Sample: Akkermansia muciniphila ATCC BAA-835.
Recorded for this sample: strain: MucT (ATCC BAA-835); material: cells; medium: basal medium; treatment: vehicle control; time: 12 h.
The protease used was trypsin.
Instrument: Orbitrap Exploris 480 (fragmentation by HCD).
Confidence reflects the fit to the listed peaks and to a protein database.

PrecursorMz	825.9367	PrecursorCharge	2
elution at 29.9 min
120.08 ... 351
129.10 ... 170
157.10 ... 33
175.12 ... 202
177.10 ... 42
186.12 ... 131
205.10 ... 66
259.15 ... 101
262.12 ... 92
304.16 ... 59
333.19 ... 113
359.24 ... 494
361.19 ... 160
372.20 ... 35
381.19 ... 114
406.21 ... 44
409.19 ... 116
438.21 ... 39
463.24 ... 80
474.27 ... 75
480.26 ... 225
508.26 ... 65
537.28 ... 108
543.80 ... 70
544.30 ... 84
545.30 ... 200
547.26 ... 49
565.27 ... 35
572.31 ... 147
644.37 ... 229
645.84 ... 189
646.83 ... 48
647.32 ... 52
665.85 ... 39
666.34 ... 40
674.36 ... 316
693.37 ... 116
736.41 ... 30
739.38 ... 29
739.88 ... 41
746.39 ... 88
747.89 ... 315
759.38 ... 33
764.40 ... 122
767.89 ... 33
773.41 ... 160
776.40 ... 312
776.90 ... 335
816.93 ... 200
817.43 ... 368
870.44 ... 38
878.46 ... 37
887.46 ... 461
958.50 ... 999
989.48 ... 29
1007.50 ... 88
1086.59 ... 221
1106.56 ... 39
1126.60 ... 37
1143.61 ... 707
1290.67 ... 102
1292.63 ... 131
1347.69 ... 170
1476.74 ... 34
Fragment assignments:
175.12	y1
359.24	y3
474.27	y4
545.30	y5
644.37	y6
773.41	y7
887.46	y8
958.50	y9
1086.59	y10
543.80	y10++
1143.61	y11
572.31	y11++
1290.67	y12
645.84	y12++
1347.69	y13
674.36	y13++
747.89	y14++
776.40	y15++
157.10	b2
304.16	b3
361.19	b4
508.26	b5
565.27	b6
693.37	b7
764.40	b8
878.46	b9
1007.50	b10
1106.56	b11
1292.63	b13
1476.74	b15
870.44	y8-NH3
665.85	y13-NH3++
739.38	y14-NH3++
767.89	y15-NH3++
547.26	b6-H2O
746.39	b8-H2O
989.48	b10-H2O
129.10	a2
333.19	a4
480.26	a5
537.28	a6
736.41	a8
816.93	precursor-H2O++
817.43	precursor-NH3++
177.10	int. GF-CO
186.12	int. GK
205.10	int. GF
262.12	int. GFG
409.19	int. GFGF
120.08	immonium F
544.30	y10++ isotope
739.88	y14-NH3++ isotope
776.90	y15++ isotope
Proposed sequence: VGFGFGKANEVADAIR
Posterior probability: 99%
PTMs: none
Mass error: +3.8 ppm
Share of listed intensity explained: 94%
Cleavages seen: 14 of 15
Protein: Small ribosomal subunit protein uS5 (rpsE, B2UQM7)
Species: Akkermansia muciniphila
Neutral mass: 1649.859 Da
Order taken from the database: A14-I15